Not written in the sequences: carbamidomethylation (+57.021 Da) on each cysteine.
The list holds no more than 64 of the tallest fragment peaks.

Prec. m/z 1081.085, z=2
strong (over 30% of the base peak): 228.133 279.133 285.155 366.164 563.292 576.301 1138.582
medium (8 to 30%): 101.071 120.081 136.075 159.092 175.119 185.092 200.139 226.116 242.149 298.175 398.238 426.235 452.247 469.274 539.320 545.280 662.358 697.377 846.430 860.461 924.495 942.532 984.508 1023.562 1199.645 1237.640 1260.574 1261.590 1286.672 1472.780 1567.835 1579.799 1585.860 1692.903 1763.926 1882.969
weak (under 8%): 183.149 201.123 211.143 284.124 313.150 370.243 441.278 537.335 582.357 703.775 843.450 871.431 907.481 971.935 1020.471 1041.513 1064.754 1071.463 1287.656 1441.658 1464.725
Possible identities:
1. NIGIALDQVVPGHGTIPLSPY: 99%
PTMs: none; Calculated mass: 2160.1579 Da; Share of listed intensity explained: 68%; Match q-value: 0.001; Observed mass: 2160.155 Da; Cleavage: one end was not made by the enzyme
Annotation:
  279.133 y2
  366.164 y3
  576.301 y5
  984.508 y9
  1138.582 y11
  1237.640 y12
  1579.799 y15
  1692.903 y16
  1763.926 y17
  228.133 b2
  285.155 b3
  398.238 b4
  469.274 b5
  582.357 b6
  697.377 b7
  1472.780 b15
  1585.860 b16
  452.247 b5-NH3
  907.481 b9-NH3
  1567.835 b16-H2O
  200.139 a2
  370.243 a4
  441.278 a5
  183.149 IP-CO internal
  185.092 SP internal
  201.123 LS internal
  211.143 IP internal
  242.149 GIA internal
  298.175 PLS internal
  563.292 PGHGTI internal
  101.071 immonium Q
  136.075 immonium Y

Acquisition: Sample source (organism): Marchantia polymorpha. Sample details: run type: fraction series; material: thallus with rhizoids; pooled conditions: Tak-1, Tak-2, Mpfer-1, Mpmri-1; extract: strong cation exchange fractionation; fraction: SCX fraction 7. The sample was digested using trypsin. Acquisition details: instrument Q Exactive Plus, fragmentation HCD.